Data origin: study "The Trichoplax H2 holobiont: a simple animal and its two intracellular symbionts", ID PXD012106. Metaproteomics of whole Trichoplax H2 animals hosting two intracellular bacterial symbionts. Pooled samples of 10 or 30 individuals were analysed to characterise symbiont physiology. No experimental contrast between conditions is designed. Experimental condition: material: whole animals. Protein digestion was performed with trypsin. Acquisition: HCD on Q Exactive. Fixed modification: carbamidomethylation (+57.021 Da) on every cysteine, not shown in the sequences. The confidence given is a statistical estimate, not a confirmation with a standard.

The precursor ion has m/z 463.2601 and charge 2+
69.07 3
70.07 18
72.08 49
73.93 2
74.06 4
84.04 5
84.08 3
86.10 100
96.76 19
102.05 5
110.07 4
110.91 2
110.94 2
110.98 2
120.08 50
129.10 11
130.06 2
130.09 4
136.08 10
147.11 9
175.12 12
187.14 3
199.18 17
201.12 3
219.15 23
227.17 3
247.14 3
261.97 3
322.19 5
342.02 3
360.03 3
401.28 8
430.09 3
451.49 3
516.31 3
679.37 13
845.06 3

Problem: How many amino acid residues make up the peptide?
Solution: 7 residues long.

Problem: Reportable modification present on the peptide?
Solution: No modification to report.

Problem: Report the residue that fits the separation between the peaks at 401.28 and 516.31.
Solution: The gap equals 115.03 and corresponds to aspartate (D), which has a residue mass of 115.03.

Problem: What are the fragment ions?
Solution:
175.12 y1 +R
401.28 y3 +LL
516.31 y4 +D
679.37 y5 +Y
247.14 b2 +VF
219.15 a2
199.18 internal-LL-CO
227.17 internal-LL
72.08 imm(V)
86.10 imm(L/I)
120.08 imm(F)
136.08 imm(Y)

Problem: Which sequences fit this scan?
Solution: VFYDLLR, 90%